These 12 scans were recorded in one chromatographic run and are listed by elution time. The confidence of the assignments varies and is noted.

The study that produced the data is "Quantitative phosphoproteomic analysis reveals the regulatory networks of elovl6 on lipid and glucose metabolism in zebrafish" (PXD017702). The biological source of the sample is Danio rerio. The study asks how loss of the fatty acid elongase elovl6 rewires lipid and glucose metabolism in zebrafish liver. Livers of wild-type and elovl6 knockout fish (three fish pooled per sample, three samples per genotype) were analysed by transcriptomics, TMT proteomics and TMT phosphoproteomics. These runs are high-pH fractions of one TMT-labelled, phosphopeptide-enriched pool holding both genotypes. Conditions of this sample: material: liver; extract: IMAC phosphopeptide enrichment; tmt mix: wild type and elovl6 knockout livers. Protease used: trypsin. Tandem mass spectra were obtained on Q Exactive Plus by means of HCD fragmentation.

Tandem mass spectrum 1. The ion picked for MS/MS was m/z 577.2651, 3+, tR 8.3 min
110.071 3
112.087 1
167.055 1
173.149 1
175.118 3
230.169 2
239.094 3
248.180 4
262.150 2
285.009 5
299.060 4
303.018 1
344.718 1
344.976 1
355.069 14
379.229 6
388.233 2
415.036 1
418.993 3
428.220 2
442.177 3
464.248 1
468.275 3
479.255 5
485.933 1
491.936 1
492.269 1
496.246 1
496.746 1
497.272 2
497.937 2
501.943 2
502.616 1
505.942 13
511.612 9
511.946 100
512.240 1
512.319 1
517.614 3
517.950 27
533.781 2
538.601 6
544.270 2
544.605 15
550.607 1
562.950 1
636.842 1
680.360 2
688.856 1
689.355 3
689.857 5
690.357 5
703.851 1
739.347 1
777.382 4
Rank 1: [TMT6plex]-THHGDS[Phospho]K[TMT6plex]S[Phospho]SR (45%)
What each peak is:
110.071 3 immonium H
112.087 1 immonium R-NH3
167.055 1 unassigned
173.149 1 unassigned
175.118 3 y1
230.169 2 intact tag
239.094 3 unassigned
248.180 4 unassigned
262.150 2 y2
285.009 5 unassigned
299.060 4 unassigned
303.018 1 unassigned
344.718 1 y4-H3PO4^2+
344.976 1 unassigned
355.069 14 unassigned
379.229 6 unassigned
388.233 2 unassigned
415.036 1 unassigned
418.993 3 unassigned
428.220 2 y5-H3PO4^2+
442.177 3 unassigned
464.248 1 unassigned
468.275 3 b2
479.255 5 unassigned
485.933 1 unassigned
491.936 1 unassigned
492.269 1 unassigned
496.246 1 unassigned
496.746 1 unassigned
497.272 2 unassigned
497.937 2 unassigned
501.943 2 unassigned
502.616 1 unassigned
505.942 13 unassigned
511.612 9 unassigned
511.946 100 unassigned
512.240 1 unassigned
512.319 1 unassigned
517.614 3 unassigned
517.950 27 unassigned
533.781 2 unassigned
538.601 6 unassigned
544.270 2 unassigned
544.605 15 parent-H3PO4^3+
550.607 1 unassigned
562.950 1 unassigned
636.842 1 unassigned
680.360 2 unassigned
688.856 1 unassigned
689.355 3 unassigned
689.857 5 unassigned
690.357 5 unassigned
703.851 1 unassigned
739.347 1 unassigned
777.382 4 b5

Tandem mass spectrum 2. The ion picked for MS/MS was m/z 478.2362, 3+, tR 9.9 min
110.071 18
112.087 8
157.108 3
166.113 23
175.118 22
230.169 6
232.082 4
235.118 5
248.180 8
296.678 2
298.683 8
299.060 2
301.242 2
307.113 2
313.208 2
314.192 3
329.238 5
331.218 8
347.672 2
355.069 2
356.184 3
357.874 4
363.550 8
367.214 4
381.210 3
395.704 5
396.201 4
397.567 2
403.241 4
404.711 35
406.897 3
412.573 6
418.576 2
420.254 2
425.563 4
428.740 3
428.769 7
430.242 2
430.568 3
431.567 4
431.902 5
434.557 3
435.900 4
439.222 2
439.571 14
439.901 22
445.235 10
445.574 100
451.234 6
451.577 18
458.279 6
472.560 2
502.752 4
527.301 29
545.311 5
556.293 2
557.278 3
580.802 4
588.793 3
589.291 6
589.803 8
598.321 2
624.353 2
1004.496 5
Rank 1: [TMT6plex]-VES[Phospho]PHQDRR (98%)
Molecular formula: C53[13C]4H95N19[15N]O21P
Bonds covered: 6 of 8
What each peak is:
110.071 18 immonium H
112.087 8 immonium R-NH3
157.108 3 y1-H2O
166.113 23 y2^2+
175.118 22 y1
230.169 6 intact tag
232.082 4 unassigned
235.118 5 int PH
248.180 8 unassigned
296.678 2 unassigned
298.683 8 unassigned
299.060 2 unassigned
301.242 2 a1
307.113 2 unassigned
313.208 2 y2-H2O
314.192 3 y2-NH3
329.238 5 b1
331.218 8 y2
347.672 2 y5-NH3^2+
355.069 2 unassigned
356.184 3 y5^2+
357.874 4 unassigned
363.550 8 unassigned
367.214 4 unassigned
381.210 3 b5-H3PO4^2+
395.704 5 y6-H2O^2+
396.201 4 y6-NH3^2+
397.567 2 unassigned
403.241 4 unassigned
404.711 35 y6^2+
406.897 3 unassigned
412.573 6 unassigned
418.576 2 unassigned
420.254 2 unassigned
425.563 4 unassigned
428.740 3 unassigned
428.769 7 unassigned
430.242 2 unassigned
430.568 3 unassigned
431.567 4 unassigned
431.902 5 unassigned
434.557 3 unassigned
435.900 4 unassigned
439.222 2 y7-H3PO4^2+
439.571 14 unassigned
439.901 22 unassigned
445.235 10 b6-H3PO4^2+
445.574 100 parent-H3PO4^3+
451.234 6 unassigned
451.577 18 unassigned
458.279 6 b2
472.560 2 parent-NH3^3+
502.752 4 b7-H3PO4^2+
527.301 29 b3-H3PO4
545.311 5 unassigned
556.293 2 y4-H2O
557.278 3 y4-NH3
580.802 4 b8-H3PO4^2+
588.793 3 unassigned
589.291 6 unassigned
589.803 8 unassigned
598.321 2 unassigned
624.353 2 b4-H3PO4
1004.496 5 b7-H3PO4

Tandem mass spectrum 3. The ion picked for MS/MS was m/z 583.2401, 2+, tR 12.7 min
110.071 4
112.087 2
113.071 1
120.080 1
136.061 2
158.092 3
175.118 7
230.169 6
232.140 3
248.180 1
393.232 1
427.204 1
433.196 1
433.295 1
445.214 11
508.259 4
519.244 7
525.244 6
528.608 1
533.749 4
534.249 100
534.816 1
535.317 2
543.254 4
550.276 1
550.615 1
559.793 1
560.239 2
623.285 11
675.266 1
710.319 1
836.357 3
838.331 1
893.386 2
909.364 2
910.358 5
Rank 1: unassigned

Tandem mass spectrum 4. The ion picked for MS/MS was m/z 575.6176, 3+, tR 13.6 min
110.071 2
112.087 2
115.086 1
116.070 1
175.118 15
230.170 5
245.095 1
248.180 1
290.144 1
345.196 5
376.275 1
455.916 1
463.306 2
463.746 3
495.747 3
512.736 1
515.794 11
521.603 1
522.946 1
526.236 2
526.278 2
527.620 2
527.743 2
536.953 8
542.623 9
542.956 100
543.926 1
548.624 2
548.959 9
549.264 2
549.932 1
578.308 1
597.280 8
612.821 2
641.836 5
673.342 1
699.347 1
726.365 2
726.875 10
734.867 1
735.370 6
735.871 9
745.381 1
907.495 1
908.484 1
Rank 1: [TMT6plex]-DHDNSK[TMT6plex]S[Phospho]IDR (70%); or [TMT6plex]-DHDNS[Phospho]K[TMT6plex]SIDR (15%)
What each peak is, taking the likeliest candidate:
110.071 2 immonium H
112.087 2 immonium R-NH3
115.086 1 unassigned
116.070 1 unassigned
175.118 15 y1
230.170 5 intact tag
245.095 1 unassigned
248.180 1 unassigned
290.144 1 y2
345.196 5 b1
376.275 1 unassigned
455.916 1 unassigned
463.306 2 unassigned
463.746 3 unassigned
495.747 3 unassigned
512.736 1 unassigned
515.794 11 y7-H3PO4^2+
521.603 1 unassigned
522.946 1 unassigned
526.236 2 unassigned
526.278 2 unassigned
527.620 2 unassigned
527.743 2 unassigned
536.953 8 unassigned
542.623 9 unassigned
542.956 100 parent-H3PO4^3+
543.926 1 unassigned
548.624 2 unassigned
548.959 9 unassigned
549.264 2 unassigned
549.932 1 unassigned
578.308 1 b6^2+
597.280 8 b3
612.821 2 b7-H3PO4^2+
641.836 5 y9-H3PO4^2+
673.342 1 unassigned
699.347 1 unassigned
726.365 2 unassigned
726.875 10 b9-H3PO4^2+
734.867 1 unassigned
735.370 6 unassigned
735.871 9 unassigned
745.381 1 unassigned
907.495 1 unassigned
908.484 1 unassigned

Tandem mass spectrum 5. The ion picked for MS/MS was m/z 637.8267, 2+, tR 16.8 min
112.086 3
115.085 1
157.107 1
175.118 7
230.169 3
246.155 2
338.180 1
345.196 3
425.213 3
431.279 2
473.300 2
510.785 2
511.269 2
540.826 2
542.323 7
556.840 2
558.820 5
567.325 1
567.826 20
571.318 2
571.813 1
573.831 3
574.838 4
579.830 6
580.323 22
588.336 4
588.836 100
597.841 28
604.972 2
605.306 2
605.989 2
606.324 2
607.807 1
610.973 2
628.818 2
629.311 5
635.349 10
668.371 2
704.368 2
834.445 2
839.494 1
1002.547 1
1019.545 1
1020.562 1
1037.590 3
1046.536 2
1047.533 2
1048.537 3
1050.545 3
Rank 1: [TMT6plex]-SRS[Phospho]PISYR (80%)
What each peak is:
112.086 3 immonium R-NH3
115.085 1 unassigned
157.107 1 y1-H2O
175.118 7 y1
230.169 3 intact tag
246.155 2 unassigned
338.180 1 y2
345.196 3 unassigned
425.213 3 y3
431.279 2 unassigned
473.300 2 b2
510.785 2 unassigned
511.269 2 unassigned
540.826 2 unassigned
542.323 7 b3-H3PO4
556.840 2 unassigned
558.820 5 unassigned
567.325 1 unassigned
567.826 20 unassigned
571.318 2 unassigned
571.813 1 unassigned
573.831 3 unassigned
574.838 4 unassigned
579.830 6 unassigned
580.323 22 unassigned
588.336 4 unassigned
588.836 100 parent-H3PO4^2+
597.841 28 unassigned
604.972 2 unassigned
605.306 2 unassigned
605.989 2 unassigned
606.324 2 unassigned
607.807 1 unassigned
610.973 2 unassigned
628.818 2 parent-H2O^2+
629.311 5 parent-NH3^2+
635.349 10 y5
668.371 2 unassigned
704.368 2 y6-H3PO4
834.445 2 unassigned
839.494 1 b6-H3PO4
1002.547 1 b7-H3PO4
1019.545 1 unassigned
1020.562 1 unassigned
1037.590 3 unassigned
1046.536 2 unassigned
1047.533 2 unassigned
1048.537 3 unassigned
1050.545 3 unassigned

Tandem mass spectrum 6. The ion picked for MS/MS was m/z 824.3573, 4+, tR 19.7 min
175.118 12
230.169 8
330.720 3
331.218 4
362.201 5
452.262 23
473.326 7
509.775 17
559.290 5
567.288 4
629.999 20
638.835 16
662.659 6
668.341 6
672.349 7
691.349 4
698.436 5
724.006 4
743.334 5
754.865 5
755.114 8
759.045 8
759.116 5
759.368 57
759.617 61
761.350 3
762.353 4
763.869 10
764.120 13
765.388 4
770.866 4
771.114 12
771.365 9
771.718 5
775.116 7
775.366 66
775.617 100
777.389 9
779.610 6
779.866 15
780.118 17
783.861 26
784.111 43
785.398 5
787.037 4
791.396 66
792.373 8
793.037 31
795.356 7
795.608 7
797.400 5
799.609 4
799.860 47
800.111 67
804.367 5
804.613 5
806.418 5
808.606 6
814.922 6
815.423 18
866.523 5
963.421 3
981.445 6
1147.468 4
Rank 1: unidentified

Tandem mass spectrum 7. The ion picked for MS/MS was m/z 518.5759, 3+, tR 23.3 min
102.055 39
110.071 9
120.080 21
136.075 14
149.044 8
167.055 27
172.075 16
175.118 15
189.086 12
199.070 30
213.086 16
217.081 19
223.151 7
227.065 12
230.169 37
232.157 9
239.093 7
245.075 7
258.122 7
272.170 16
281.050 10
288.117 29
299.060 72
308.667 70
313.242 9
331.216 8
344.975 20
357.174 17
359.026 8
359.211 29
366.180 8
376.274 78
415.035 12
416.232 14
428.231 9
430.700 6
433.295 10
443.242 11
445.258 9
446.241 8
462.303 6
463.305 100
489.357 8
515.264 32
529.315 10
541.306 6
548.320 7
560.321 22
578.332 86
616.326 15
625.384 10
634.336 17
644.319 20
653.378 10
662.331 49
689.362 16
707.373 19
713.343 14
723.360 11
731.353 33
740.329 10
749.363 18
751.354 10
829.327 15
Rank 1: [TMT6plex]-ESS[Phospho]FSEDSK[TMT6plex] (90%)
Molecular formula: C57[13C]8H103N12[15N]2O27P
Bonds covered: 6 of 8
What each peak is:
102.055 39 immonium E
110.071 9 unassigned
120.080 21 immonium F
136.075 14 unassigned
149.044 8 unassigned
167.055 27 unassigned
172.075 16 unassigned
175.118 15 unassigned
189.086 12 int SE-CO
199.070 30 int SE-H2O
213.086 16 unassigned
217.081 19 int SE
223.151 7 y2-H2O^2+
227.065 12 int ED-H2O
230.169 37 intact tag
232.157 9 y2^2+
239.093 7 unassigned
245.075 7 int ED
258.122 7 unassigned
272.170 16 unassigned
281.050 10 unassigned
288.117 29 unassigned
299.060 72 unassigned
308.667 70 unassigned
313.242 9 unassigned
331.216 8 a1
344.975 20 unassigned
357.174 17 unassigned
359.026 8 unassigned
359.211 29 b1
366.180 8 unassigned
376.274 78 y1
415.035 12 unassigned
416.232 14 unassigned
428.231 9 b2-H2O
430.700 6 unassigned
433.295 10 unassigned
443.242 11 unassigned
445.258 9 unassigned
446.241 8 b2
462.303 6 unassigned
463.305 100 y2
489.357 8 unassigned
515.264 32 b3-H3PO4
529.315 10 unassigned
541.306 6 unassigned
548.320 7 unassigned
560.321 22 y3-H2O
578.332 86 y3
616.326 15 unassigned
625.384 10 unassigned
634.336 17 unassigned
644.319 20 unassigned
653.378 10 unassigned
662.331 49 b4-H3PO4
689.362 16 y4-H2O
707.373 19 y4
713.343 14 unassigned
723.360 11 unassigned
731.353 33 unassigned
740.329 10 unassigned
749.363 18 b5-H3PO4
751.354 10 unassigned
829.327 15 b5-H2O

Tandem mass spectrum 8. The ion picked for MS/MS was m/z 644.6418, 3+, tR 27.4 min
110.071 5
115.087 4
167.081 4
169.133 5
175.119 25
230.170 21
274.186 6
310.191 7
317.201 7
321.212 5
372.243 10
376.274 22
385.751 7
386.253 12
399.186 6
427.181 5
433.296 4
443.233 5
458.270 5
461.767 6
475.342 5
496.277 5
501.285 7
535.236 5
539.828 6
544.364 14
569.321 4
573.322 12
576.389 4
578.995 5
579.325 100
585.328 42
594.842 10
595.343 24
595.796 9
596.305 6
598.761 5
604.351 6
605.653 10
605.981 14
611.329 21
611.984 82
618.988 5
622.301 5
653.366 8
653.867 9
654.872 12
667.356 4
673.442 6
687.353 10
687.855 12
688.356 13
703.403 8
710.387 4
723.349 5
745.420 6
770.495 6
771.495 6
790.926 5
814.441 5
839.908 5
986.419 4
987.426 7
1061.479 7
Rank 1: [TMT6plex]-SPSPS[Phospho]VRS[Phospho]SSLSPVR (50%); or [TMT6plex]-SPSPS[Phospho]VRSS[Phospho]SLSPVR (5%); or [TMT6plex]-SPSPS[Phospho]VRSSS[Phospho]LSPVR (5%); or [TMT6plex]-SPS[Phospho]PSVRS[Phospho]SSLSPVR (5%)
What each peak is, taking the likeliest candidate:
110.071 5 unassigned
115.087 4 unassigned
167.081 4 unassigned
169.133 5 unassigned
175.119 25 y1
230.170 21 intact tag
274.186 6 y2
310.191 7 unassigned
317.201 7 b1
321.212 5 unassigned
372.243 10 unassigned
376.274 22 unassigned
385.751 7 unassigned
386.253 12 unassigned
399.186 6 unassigned
427.181 5 unassigned
433.296 4 unassigned
443.233 5 unassigned
458.270 5 y4
461.767 6 b7-H3PO4^2+
475.342 5 unassigned
496.277 5 unassigned
501.285 7 b3
535.236 5 unassigned
539.828 6 unassigned
544.364 14 unassigned
569.321 4 unassigned
573.322 12 unassigned
576.389 4 unassigned
578.995 5 unassigned
579.325 100 unassigned
585.328 42 unassigned
594.842 10 unassigned
595.343 24 unassigned
595.796 9 unassigned
596.305 6 unassigned
598.761 5 unassigned
604.351 6 unassigned
605.653 10 unassigned
605.981 14 unassigned
611.329 21 unassigned
611.984 82 parent-H3PO4^3+
618.988 5 unassigned
622.301 5 unassigned
653.366 8 unassigned
653.867 9 unassigned
654.872 12 unassigned
667.356 4 b5-H3PO4
673.442 6 unassigned
687.353 10 unassigned
687.855 12 unassigned
688.356 13 unassigned
703.403 8 unassigned
710.387 4 unassigned
723.349 5 unassigned
745.420 6 y7
770.495 6 unassigned
771.495 6 unassigned
790.926 5 unassigned
814.441 5 y8-H3PO4
839.908 5 unassigned
986.419 4 unassigned
987.426 7 unassigned
1061.479 7 unassigned

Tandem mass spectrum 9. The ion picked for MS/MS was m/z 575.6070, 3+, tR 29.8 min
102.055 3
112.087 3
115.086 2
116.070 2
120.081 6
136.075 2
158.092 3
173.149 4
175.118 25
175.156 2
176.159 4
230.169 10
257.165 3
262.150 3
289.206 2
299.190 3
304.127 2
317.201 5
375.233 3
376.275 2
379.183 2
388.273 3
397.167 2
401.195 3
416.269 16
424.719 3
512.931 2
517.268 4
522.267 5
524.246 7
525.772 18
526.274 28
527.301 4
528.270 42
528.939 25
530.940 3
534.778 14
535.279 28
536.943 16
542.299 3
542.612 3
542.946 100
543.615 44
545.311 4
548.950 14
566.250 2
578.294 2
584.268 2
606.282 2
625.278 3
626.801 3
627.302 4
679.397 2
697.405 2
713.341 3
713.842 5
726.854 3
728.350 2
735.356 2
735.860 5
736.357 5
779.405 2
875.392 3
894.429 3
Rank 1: unidentified

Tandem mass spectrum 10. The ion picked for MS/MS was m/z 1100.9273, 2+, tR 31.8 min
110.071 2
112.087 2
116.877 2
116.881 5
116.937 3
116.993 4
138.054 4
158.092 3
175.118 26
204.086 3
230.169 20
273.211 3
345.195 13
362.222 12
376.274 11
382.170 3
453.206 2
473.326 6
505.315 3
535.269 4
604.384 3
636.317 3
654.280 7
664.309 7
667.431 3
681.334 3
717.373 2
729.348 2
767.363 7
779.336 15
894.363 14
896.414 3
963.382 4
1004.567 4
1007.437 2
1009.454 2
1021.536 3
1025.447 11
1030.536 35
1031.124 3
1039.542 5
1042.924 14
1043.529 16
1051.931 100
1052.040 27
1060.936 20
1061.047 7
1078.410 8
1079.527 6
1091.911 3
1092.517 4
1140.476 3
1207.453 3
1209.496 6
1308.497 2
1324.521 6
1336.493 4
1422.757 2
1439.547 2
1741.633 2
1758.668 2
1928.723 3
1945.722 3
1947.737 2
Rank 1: none found

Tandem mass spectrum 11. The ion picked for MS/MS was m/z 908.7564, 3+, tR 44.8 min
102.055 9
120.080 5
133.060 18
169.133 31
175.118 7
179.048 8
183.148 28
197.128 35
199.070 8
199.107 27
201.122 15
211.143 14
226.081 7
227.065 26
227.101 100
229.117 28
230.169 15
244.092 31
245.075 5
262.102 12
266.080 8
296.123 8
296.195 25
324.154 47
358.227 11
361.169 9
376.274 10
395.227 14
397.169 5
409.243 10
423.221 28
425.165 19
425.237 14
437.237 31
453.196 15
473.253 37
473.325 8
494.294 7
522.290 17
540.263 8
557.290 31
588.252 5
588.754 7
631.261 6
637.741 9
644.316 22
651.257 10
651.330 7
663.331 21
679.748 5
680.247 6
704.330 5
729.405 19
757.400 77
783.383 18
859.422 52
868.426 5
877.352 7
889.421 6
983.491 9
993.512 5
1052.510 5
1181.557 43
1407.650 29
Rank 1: unidentified

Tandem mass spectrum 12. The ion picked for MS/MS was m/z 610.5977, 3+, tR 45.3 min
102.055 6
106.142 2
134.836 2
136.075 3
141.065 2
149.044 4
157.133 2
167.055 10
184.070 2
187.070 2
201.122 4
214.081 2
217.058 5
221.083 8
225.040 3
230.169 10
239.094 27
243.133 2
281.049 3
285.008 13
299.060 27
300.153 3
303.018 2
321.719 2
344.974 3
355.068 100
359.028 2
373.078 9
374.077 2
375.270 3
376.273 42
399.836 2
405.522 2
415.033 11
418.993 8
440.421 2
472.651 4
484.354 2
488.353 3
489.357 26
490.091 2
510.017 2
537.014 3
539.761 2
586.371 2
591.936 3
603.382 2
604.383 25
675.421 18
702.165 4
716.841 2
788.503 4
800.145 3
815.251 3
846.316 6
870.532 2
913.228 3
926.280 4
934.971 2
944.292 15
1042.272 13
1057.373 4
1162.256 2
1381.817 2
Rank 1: unknown